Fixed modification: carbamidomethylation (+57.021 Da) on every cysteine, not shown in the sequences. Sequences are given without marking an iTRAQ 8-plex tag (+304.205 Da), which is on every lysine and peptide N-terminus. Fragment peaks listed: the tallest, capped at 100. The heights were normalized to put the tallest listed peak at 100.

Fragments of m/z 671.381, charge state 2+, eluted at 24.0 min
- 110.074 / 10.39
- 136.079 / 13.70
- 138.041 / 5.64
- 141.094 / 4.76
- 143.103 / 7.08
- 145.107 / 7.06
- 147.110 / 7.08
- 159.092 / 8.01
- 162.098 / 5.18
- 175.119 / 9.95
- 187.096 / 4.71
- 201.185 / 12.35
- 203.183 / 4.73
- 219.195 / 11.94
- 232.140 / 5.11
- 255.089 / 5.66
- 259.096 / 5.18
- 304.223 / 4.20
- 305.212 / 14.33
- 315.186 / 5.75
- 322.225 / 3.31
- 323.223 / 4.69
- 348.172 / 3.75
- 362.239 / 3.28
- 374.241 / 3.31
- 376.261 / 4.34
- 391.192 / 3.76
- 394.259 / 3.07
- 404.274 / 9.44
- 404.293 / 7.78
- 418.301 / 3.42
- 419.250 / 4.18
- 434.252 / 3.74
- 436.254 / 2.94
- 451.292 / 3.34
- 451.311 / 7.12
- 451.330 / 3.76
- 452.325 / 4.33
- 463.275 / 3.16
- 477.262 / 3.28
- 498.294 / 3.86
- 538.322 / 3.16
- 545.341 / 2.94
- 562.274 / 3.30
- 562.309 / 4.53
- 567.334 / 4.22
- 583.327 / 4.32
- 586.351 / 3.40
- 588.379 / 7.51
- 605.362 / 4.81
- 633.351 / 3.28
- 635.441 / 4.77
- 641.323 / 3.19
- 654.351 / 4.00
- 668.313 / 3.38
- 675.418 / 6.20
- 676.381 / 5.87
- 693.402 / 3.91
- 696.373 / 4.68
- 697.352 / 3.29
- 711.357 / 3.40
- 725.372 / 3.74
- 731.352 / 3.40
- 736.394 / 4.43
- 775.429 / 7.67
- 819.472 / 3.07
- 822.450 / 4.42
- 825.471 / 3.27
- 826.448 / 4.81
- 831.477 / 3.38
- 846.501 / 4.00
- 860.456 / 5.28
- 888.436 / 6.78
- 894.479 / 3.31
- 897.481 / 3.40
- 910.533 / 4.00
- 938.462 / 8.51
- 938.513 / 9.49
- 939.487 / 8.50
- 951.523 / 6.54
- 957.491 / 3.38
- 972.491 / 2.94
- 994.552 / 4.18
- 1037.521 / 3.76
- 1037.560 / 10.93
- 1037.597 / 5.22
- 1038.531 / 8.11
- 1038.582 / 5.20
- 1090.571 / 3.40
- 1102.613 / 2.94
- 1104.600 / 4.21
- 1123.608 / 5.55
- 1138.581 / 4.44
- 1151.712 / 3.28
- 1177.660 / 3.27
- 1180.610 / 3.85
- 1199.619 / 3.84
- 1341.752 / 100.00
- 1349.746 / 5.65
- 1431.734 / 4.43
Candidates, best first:
  VYETLTGVR (90%)
Modifications: only the fixed ones
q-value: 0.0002
Precursor neutral mass: 1340.747 Da
Order not shown by the fragments: T6-V8
Fragment annotation: 136.079 (Imm-Y); 175.119 (y1); 305.212 (tag ion); 315.186 (y6-NH3²⁺); 404.274 (b1); 545.341 (y5); 567.334 (b2); 696.373 (b3); 775.429 (y7); 910.533 (b5); 938.513 (y8)

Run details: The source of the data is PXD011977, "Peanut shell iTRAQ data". The sample under study is from Arachis hypogaea. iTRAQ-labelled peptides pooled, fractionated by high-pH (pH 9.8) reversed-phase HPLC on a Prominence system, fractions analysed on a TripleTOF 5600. Sample conditions: run type: fraction series; material: shell; extract: high-pH reversed-phase peptide fraction; itraq channels: mixed treatment conditions. The digest was prepared with trypsin. Instrument used: TripleTOF 5600.